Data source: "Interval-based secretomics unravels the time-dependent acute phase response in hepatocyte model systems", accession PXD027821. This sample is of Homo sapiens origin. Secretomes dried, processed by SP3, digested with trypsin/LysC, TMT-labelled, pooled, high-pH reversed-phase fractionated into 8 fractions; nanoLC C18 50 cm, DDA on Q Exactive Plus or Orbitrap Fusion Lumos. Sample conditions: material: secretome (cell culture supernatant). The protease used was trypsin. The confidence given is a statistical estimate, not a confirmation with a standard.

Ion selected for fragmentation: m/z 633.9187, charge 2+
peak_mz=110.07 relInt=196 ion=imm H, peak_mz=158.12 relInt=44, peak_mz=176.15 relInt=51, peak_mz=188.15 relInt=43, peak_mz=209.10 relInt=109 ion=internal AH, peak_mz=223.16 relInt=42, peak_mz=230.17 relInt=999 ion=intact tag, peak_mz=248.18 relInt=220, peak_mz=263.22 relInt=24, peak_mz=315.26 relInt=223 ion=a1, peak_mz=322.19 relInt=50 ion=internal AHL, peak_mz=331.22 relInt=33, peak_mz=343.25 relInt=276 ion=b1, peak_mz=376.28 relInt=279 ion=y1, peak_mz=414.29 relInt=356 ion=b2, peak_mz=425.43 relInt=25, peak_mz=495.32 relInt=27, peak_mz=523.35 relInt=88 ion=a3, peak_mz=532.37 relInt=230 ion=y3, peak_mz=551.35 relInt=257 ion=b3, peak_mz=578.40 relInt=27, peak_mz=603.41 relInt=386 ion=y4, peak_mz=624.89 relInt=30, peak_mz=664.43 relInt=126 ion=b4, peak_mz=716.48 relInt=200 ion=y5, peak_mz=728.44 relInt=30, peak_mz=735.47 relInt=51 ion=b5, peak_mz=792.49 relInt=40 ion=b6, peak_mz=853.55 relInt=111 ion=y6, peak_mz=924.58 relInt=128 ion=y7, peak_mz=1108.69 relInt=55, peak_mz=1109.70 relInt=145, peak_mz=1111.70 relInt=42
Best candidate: [TMT6plex]-IAHLAGVK[TMT6plex]
Estimated confidence: 0.99
Modifications: a TMT 6/10/11-plex tag on the N-terminus and a TMT 6/10/11-plex tag on K8 | Precursor mass error: +0.2 ppm | Bonds covered: 7 of 7 | Observed mass: 1265.823 Da | Residues the ladder does not order: none